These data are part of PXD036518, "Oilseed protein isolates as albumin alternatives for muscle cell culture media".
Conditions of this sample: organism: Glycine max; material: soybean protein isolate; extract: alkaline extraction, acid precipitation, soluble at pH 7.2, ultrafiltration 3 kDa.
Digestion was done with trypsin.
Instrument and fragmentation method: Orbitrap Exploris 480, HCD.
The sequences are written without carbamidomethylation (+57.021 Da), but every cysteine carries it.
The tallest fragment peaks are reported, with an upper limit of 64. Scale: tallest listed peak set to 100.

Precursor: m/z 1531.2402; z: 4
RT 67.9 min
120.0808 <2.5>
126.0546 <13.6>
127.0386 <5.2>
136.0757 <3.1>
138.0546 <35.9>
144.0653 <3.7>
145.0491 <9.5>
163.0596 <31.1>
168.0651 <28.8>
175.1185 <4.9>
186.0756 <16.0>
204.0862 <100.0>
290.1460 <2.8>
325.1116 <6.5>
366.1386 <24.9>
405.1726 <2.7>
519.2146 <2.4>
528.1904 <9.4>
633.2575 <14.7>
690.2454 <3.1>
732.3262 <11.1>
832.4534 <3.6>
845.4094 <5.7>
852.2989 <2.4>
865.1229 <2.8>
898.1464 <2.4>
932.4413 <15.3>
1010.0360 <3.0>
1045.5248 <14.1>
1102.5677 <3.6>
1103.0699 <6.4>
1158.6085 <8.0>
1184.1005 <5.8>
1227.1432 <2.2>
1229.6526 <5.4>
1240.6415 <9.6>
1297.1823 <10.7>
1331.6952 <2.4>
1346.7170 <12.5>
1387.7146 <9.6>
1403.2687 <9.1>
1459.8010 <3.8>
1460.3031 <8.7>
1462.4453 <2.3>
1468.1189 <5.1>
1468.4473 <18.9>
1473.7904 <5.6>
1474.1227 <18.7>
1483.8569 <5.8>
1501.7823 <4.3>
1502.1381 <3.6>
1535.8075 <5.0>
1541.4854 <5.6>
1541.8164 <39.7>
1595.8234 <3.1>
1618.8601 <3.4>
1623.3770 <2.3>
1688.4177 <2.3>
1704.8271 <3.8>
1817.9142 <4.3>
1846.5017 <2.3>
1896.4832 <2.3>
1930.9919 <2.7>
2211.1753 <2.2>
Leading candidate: ILEFNSKPNTLLLPNHADADYLIVILN[+1702.5813]GTAILSLVNNDDR
Estimated confidence: 90%
Also possible: n/a
Formula: C262H426N54O112
Mass error: +0.3 ppm
Intensity explained: 70%
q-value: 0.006
Stretches of unproven order: I1-K7, P8-L13, P14-D20, G28-T29
Assigned peaks:
175.1185: y1
290.1460: y2
405.1726: y3
519.2146: y4
633.2575: y5
732.3262: y6
845.4094: y7
932.4413: y8
1045.5248: y9
1158.6085: y10
1229.6526: y11
1387.7146: y13
832.4534: b7
1483.8569: b13
1102.5677: b20(2+)
1184.1005: b21(2+)
1240.6415: b22(2+)
1297.1823: b23(2+)
865.1229: b23(3+)
1346.7170: b24(2+)
898.1464: b24(3+)
1403.2687: b25(2+)
1459.8010: b26(2+)
138.0546: HexNAc fragment
144.0653: HexNAc fragment
168.0651: HexNAc-2H2O
186.0756: HexNAc-H2O
204.0862: HexNAc
366.1386: HexHexNAc
528.1904: Hex2HexNAc
1473.7904: Y0(3+)
1541.4854: Y1(3+)
120.0808: imm(F)
136.0757: imm(Y)
1103.0699: b20(2+) isotope
1460.3031: b26(2+) isotope
1474.1227: Y0(3+) isotope